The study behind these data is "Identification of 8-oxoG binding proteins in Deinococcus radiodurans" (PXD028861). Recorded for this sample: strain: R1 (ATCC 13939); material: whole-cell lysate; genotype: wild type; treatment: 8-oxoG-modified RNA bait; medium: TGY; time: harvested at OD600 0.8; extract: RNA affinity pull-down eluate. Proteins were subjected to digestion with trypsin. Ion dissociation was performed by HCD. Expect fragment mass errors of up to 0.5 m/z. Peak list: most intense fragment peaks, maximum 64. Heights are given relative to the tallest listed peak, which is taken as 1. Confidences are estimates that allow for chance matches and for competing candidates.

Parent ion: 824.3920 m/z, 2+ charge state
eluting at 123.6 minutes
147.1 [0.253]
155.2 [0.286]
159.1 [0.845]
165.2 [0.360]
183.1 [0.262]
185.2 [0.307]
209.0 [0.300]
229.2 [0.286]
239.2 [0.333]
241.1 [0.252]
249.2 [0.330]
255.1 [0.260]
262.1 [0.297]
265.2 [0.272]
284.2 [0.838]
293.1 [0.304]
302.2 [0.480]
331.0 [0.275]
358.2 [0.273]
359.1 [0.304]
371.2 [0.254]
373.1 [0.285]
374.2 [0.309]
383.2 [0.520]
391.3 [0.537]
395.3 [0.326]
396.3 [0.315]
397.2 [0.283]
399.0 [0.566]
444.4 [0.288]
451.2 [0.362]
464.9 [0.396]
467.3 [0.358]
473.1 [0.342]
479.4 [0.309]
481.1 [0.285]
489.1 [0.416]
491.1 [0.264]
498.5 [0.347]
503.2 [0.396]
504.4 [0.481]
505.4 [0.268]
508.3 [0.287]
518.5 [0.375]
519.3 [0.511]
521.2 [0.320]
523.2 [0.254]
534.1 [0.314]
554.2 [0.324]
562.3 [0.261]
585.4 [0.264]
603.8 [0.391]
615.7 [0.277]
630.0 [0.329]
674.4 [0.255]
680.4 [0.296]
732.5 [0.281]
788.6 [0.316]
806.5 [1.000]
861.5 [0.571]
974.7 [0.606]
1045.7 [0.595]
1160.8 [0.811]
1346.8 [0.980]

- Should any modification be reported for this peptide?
  No.

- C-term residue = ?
  The residue is lysine (K).

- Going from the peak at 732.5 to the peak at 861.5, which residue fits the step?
  Delta = 129.0; match: glutamate (E) (residue mass 129.0).

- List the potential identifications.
  DSVWDALEEVIEDK
Reliability: 0.99

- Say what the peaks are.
  147.1 -> y1, 262.1 -> y2, 391.3 -> y3, 504.4 -> y4, 732.5 -> y6, 861.5 -> y7, 974.7 -> y8, 1045.7 -> y9, 1160.8 -> y10, 1346.8 -> y11, 302.2 -> b3, 674.4 -> b6, 185.2 -> b2-18, 585.4 -> b5-18, 159.1 -> immonium W